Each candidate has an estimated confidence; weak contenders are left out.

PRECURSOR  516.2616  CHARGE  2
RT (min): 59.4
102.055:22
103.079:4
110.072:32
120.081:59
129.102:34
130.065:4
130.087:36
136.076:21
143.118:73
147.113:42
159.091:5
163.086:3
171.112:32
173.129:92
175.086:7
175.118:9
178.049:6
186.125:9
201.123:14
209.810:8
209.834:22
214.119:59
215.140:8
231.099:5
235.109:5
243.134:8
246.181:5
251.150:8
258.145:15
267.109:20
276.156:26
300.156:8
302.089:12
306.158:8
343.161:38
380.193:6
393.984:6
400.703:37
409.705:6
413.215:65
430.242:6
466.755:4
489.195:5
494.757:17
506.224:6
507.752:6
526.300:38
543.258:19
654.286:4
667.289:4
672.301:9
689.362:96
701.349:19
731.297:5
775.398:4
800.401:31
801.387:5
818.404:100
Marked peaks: {"y(1)": 147.113, "y(2)": 276.156, "y(3)": 413.215, "y(4)": 526.300, "y(5)": 689.362, "y(6)": 818.404, "y(6)^2": 409.705, "b(2)": 214.119, "b(3)": 343.161, "b(4)": 506.224, "y(1)-H2O": 129.102, "y(1)-NH3": 130.087, "y(2)-H2O": 258.145, "y(6)-H2O": 800.401, "y(6)-NH3": 801.387, "y(6)-H2O^2": 400.703, "a(2)": 186.125, "precursor-NH3^2": 507.752, "int(LE-CO)": 215.140, "int(LE)": 243.134, "int(LH)": 251.150, "int(HE)": 267.109, "int(LHE)": 380.193, "int(EYLH)": 543.258, "immonium E": 102.055, "immonium H": 110.072, "immonium Y": 136.076}
Likeliest peptide: [+43.0058]-GLEYLHEK [85%]
Modified residues: carbamylation on the N-terminus; Formula: C46H70N12O15; Calculated mass: 1030.5084 Da; Error: +0.3 ppm; Share of listed intensity explained: 63%; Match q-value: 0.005; Measured neutral mass: 1030.509 Da; Stretches of unproven order: G1-L2

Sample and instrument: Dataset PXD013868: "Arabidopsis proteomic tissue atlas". Sample organism: Arabidopsis thaliana. Recorded for this sample: strain: Columbia-0; genotype: wild type. Proteins were cut into peptides with trypsin. Precursors were fragmented using HCD; instrument: Q Exactive HF.